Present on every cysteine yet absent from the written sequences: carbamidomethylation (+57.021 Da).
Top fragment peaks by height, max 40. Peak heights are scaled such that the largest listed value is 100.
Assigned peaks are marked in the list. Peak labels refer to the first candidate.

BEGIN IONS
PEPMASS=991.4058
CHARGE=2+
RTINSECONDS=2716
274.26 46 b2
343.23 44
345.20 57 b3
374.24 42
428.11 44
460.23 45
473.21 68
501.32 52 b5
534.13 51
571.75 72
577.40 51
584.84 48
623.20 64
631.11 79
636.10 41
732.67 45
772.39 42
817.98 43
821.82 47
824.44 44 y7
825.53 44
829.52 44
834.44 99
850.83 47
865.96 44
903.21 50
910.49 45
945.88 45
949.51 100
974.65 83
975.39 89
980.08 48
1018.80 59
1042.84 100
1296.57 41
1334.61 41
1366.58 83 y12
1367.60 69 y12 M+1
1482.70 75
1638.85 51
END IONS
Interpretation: LCAGVDPN[Deamidated]SQDADACMTR, probability 0.25; alternatively LCAGVDPNSQ[Deamidated]DADACMTR, probability 0.10
Localization is not certain.
Measured neutral mass: 1980.797 Da

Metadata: The sample material stems from Methylorubrum extorquens PA1. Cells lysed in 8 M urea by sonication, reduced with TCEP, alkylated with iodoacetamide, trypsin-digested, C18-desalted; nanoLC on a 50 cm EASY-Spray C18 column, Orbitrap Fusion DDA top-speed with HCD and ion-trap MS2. Conditions of this sample: strain: PA1; material: bacterial cells; setting: in planta (Arabidopsis thaliana phyllosphere). Cleaved with trypsin. Measured on Orbitrap Fusion (HCD). Fragment m/z values are accurate only to about 0.5.